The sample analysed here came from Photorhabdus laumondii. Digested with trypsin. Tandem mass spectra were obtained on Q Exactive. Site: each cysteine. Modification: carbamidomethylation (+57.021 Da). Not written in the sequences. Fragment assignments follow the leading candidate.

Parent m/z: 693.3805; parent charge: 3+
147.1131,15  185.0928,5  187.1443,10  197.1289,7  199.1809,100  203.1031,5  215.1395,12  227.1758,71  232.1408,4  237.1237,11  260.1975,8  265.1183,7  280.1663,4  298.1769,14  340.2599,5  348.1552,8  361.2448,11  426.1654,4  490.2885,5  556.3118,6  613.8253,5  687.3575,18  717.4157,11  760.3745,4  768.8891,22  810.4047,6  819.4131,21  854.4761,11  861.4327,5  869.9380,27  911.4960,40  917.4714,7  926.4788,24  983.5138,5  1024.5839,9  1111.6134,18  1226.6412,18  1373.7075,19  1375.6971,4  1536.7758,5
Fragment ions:
147.11: y1
185.09: TT-H2O internal
187.14: LT-CO internal
197.13: LT-H2O internal
199.18: a2
203.10: TT internal
215.14: LT internal
227.18: b2
237.12: TY-CO internal
260.20: y2
265.12: TY internal
340.26: b3
361.24: y3
426.17: YFD internal
490.29: y4
556.31: y10 2+
613.83: y11 2+
687.36: y12 2+
717.42: y6
760.37: y13-NH3 2+
768.89: y13 2+
810.40: y14-H2O 2+
819.41: y14 2+
854.48: y7
861.43: y15-NH3 2+
869.94: y15 2+
911.50: y8
917.47: y16-H2O 2+
926.48: y16 2+
1024.58: y9
1111.61: y10
1226.64: y11
1373.71: y12
1536.78: y13
Possible identities:
1. LLLTTYFDSIGHNLETIK, probability 99%
Modified residues: none
Monoisotopic mass: 2077.1096 Da
Matched intensity: 93%
Backbone bonds with an ion: 15 of 17
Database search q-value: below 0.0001
Taxon: Photorhabdus laumondii
Neutral mass: 2077.120 Da
Order not fixed by the main ion series: N13-L14